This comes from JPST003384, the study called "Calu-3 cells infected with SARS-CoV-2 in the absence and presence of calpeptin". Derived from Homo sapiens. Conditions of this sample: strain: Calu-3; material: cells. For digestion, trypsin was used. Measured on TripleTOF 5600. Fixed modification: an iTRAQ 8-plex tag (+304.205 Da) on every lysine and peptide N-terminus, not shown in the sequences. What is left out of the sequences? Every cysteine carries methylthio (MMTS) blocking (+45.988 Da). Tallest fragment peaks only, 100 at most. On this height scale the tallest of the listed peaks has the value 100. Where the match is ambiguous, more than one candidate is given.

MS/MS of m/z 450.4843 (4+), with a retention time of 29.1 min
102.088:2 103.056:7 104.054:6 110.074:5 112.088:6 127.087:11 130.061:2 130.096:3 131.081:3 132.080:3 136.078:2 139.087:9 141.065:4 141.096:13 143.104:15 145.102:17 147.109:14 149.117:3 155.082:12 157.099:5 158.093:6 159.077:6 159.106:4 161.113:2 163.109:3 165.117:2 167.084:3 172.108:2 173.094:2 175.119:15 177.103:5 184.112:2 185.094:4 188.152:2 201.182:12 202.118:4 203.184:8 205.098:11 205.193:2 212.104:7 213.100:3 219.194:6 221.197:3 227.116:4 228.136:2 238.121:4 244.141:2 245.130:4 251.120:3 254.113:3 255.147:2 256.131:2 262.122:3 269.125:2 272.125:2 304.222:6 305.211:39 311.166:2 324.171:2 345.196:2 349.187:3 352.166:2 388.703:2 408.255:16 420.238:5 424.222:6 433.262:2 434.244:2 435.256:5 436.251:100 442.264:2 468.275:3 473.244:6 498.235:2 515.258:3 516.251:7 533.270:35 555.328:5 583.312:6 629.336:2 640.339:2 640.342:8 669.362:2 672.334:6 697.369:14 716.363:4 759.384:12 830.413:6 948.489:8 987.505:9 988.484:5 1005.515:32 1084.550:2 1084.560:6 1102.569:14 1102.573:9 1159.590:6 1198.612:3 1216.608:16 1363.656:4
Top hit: MFGGPGTASRPSSSR (99%)
Modifications: only the fixed ones | Elemental formula: C68[13C]7H123N24[15N]O24S | Calculated mass: 1797.9099 Da | Precursor error: -1.0 ppm | Residues whose order the peaks leave open: S9-R10, P11-S12
Fragment annotation:
mz,ion
104.054,imm(M)
112.088,imm(R-NH3)
127.087,internal GP-CO
131.081,internal GT-CO
141.065,internal GT-H2O
155.082,internal GP
157.099,internal PS-CO
158.093,y1-NH3
159.077,internal GT
167.084,internal PS-H2O
173.094,internal TA
175.119,y1
177.103,internal FG-CO
185.094,internal PS
205.098,internal FG
212.104,internal GGP
238.121,internal PGT-H2O
244.141,y2-H2O
254.113,internal PSS-H2O
256.131,internal PGT
269.125,internal GGPG
272.125,internal PSS
305.211,whole tag
349.187,y3
388.703,y7²⁺
408.255,a1
424.222,y8²⁺
436.251,b1
515.258,y5-H2O
516.251,y5-NH3
533.270,y5
555.328,a2
583.312,b2
640.342,b3
672.334,y6-NH3
697.369,b4
759.384,y7-NH3
830.413,y8-NH3
948.489,y9
987.505,y10-H2O
988.484,y10-NH3
1005.515,y10
1084.550,y11-H2O
1102.569,y11
1159.590,y12
1198.612,y13-H2O
1216.608,y13
1363.656,y14